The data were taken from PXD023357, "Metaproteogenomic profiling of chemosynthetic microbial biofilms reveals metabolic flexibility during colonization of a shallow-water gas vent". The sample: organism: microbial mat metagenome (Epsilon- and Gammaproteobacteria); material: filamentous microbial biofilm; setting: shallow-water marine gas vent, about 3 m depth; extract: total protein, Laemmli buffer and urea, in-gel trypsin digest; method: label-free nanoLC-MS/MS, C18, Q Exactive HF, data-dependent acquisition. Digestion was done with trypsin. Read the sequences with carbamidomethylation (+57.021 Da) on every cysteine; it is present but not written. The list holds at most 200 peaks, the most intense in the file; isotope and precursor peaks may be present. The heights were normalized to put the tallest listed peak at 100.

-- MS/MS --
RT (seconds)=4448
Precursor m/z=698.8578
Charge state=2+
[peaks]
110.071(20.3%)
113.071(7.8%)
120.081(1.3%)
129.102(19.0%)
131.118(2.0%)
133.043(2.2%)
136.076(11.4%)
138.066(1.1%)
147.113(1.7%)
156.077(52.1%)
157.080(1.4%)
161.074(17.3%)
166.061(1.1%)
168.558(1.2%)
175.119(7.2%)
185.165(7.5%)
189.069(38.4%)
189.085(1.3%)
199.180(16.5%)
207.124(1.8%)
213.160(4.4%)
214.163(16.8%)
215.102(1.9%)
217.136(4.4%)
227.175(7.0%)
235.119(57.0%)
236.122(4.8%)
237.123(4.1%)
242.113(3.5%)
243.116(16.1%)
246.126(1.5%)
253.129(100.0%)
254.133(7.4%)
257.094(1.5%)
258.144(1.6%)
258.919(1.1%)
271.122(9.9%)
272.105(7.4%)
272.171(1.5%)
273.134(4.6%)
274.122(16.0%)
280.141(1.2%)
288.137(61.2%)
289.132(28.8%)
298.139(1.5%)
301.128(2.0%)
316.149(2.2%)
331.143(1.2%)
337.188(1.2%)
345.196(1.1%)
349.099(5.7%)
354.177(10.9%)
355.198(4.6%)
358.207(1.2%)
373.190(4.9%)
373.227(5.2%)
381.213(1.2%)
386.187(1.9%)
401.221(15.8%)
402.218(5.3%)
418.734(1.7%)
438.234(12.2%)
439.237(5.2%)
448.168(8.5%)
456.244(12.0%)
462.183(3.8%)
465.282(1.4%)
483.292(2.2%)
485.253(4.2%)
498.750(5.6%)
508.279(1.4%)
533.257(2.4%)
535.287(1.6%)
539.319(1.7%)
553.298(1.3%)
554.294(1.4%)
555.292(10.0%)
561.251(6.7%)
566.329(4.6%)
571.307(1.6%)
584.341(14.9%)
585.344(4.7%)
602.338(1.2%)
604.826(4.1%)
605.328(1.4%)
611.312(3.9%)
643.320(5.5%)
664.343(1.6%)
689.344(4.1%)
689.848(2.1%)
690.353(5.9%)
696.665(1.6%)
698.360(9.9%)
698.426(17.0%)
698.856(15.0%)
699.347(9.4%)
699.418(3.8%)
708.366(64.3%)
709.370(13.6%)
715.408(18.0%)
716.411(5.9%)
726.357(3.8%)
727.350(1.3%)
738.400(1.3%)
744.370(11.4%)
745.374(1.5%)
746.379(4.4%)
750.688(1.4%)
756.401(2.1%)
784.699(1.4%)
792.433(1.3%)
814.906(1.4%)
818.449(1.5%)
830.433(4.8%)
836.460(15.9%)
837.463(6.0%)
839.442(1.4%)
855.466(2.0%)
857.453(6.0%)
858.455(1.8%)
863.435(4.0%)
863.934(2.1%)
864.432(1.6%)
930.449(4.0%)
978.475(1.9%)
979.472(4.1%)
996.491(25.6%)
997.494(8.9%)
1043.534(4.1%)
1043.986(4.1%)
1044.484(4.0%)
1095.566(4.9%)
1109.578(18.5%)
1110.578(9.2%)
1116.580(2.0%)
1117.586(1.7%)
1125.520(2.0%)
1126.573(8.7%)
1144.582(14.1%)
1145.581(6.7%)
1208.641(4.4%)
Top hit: GMVLCKPGSITPH
P(correct): 99%
Competing matches: none found
Elemental formula: C60H101N17O17S2
Calculated mass: 1395.7003 Da
Precursor error: +0.6 ppm
Explained intensity: 66%
Backbone bonds with an ion: 11 of 12
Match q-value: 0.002
Termini: one end was not made by the enzyme
Residues whose order the peaks leave open: G1-M2
Matched peaks:
m/z 110.071: imm. H
m/z 133.043: imm. C(cam)
m/z 138.066: y1-H2O
m/z 156.077: y1
m/z 157.080: y1 13C
m/z 161.074: a2
m/z 185.165: VL-CO internal
m/z 189.069: b2
m/z 213.160: VL internal
m/z 235.119: y2-H2O
m/z 236.122: y2-H2O 13C
m/z 242.113: PGS internal
m/z 246.126: LC-CO internal
m/z 253.129: y2
m/z 254.133: y2 13C
m/z 258.144: GSI internal
m/z 274.122: LC internal
m/z 288.137: b3
m/z 289.132: CK internal
m/z 354.177: y3
m/z 355.198: PGSI internal
m/z 373.190: VLC internal
m/z 373.227: a4
m/z 386.187: CKP internal
m/z 401.221: b4
m/z 402.218: LCK internal
m/z 418.734: y8²⁺
m/z 456.244: PGSIT internal
m/z 498.750: y9²⁺
m/z 533.257: a5
m/z 553.298: PGSITP internal
m/z 554.294: y5
m/z 555.292: y10²⁺
m/z 561.251: b5
m/z 604.826: y11²⁺
m/z 605.328: y11²⁺ 13C
m/z 611.312: y6
m/z 689.344: b6
m/z 698.856: prec²⁺
m/z 708.366: y7
m/z 709.370: y7 13C
m/z 818.449: y8-H2O
m/z 836.460: y8
m/z 837.463: y8 13C
m/z 930.449: b9
m/z 978.475: y9-H2O
m/z 979.472: y9-NH3
m/z 996.491: y9
m/z 997.494: y9 13C
m/z 1043.534: b10
m/z 1109.578: y10
m/z 1110.578: y10 13C
m/z 1126.573: b11-H2O
m/z 1144.582: b11
m/z 1145.581: b11 13C
m/z 1208.641: y11